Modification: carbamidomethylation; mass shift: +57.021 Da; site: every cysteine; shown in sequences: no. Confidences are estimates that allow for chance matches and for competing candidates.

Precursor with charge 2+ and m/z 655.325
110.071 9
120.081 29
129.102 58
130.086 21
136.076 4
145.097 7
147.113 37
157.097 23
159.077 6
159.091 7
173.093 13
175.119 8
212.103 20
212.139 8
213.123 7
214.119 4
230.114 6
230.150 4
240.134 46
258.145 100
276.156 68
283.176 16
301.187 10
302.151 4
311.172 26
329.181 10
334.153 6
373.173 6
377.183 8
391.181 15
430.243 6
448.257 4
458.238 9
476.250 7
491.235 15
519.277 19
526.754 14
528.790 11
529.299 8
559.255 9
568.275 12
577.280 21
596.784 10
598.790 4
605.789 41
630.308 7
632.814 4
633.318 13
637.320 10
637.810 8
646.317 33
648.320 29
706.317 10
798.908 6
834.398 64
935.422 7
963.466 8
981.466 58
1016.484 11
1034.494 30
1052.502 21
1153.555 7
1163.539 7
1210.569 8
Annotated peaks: 120.081 = immonium F, 129.102 = a2, 130.086 = y1-NH3, 145.097 = int(TA-CO), 147.113 = y1, 157.097 = b2, 159.077 = int(GT), 159.091 = immonium W, 173.093 = int(TA), 212.103 = int(GTA-H2O), 230.114 = int(GTA), 230.150 = a3, 240.134 = b3-H2O, 258.145 = b3, 276.156 = y2, 301.187 = a4, 311.172 = b4-H2O, 329.181 = b4, 334.153 = int(FW), 373.173 = y3-H2O, 377.183 = int(GTAF), 391.181 = y3, 448.257 = a5, 458.238 = b5-H2O, 476.250 = b5, 491.235 = y7²⁺, 519.277 = y4, 526.754 = y8²⁺, 559.255 = int(WEKD), 568.275 = y9-H2O²⁺, 577.280 = y9²⁺, 596.784 = y10-H2O²⁺, 605.789 = y10²⁺, 630.308 = y5-H2O, 646.317 = prec-H2O²⁺, 648.320 = y5, 834.398 = y6, 981.466 = y7, 1016.484 = b9-H2O, 1034.494 = b9, 1052.502 = y8, 1153.555 = y9, 1163.539 = b10, 1210.569 = y10
Best hit: VGTAFWEKDEK
ID confidence: almost certain
Modifications: none
Molecular formula: C60H88N14O19
Theoretical neutral mass: 1308.6350 Da
Explained intensity: 86%
Cleavages seen: 10 of 10
Source protein: Glutathione transferase (NEMVEDRAFT_v1g192646, A7SR87)
Residues: 106-116
Precursor neutral mass: 1308.635 Da
Residues whose order the peaks leave open: none

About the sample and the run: In terms of species, the sample is from Nematostella vectensis. Protein cleavage by trypsin. Run on Q Exactive, fragmented with HCD.